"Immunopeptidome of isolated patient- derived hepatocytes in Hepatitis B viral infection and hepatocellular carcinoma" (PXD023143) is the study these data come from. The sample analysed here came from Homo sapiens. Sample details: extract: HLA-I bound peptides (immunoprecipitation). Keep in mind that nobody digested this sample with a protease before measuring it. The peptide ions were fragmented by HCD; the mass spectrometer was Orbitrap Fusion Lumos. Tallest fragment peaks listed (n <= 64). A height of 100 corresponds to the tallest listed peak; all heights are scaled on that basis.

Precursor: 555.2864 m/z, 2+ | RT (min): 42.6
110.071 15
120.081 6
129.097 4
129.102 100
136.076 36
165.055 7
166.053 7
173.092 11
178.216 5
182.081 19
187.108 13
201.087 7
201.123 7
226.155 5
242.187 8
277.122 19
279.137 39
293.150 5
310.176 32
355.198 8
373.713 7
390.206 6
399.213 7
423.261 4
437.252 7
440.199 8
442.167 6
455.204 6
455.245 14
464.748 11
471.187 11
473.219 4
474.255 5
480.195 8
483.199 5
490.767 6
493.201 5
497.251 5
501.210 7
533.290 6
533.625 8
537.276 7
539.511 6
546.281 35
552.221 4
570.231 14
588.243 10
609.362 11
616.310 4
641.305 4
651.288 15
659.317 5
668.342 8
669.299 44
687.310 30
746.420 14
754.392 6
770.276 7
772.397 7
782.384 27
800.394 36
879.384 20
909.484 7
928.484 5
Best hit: EAYHSVIKY
ID confidence: confident, 99%
Monoisotopic mass: 1108.5553 Da
Source protein: Trafficking protein particle complex subunit 12 (TRAPPC12, Q8WVT3)
Taxon: Homo sapiens
Order not shown by the fragments: none
Explained peaks:
182.081 → y1 +Y
310.176 → y2 +K
423.261 → y3 +I
609.362 → y5 +SV
746.420 → y6 +H
373.713 → y6++
909.484 → y7 +Y
455.245 → y7++
490.767 → y8++ +A
201.087 → b2 +EA
501.210 → b4 +YH
588.243 → b5 +S
687.310 → b6 +V
800.394 → b7 +I
928.484 → b8 +K
464.748 → b8++
293.150 → y2-NH3
483.199 → b4-H2O
570.231 → b5-H2O
669.299 → b6-H2O
782.384 → b7-H2O
173.092 → a2
659.317 → a6
772.397 → a7
546.281 → prec-H2O++
187.108 → internal SV
242.187 → internal IK
437.252 → internal HSVI
110.071 → H immonium
136.076 → Y immonium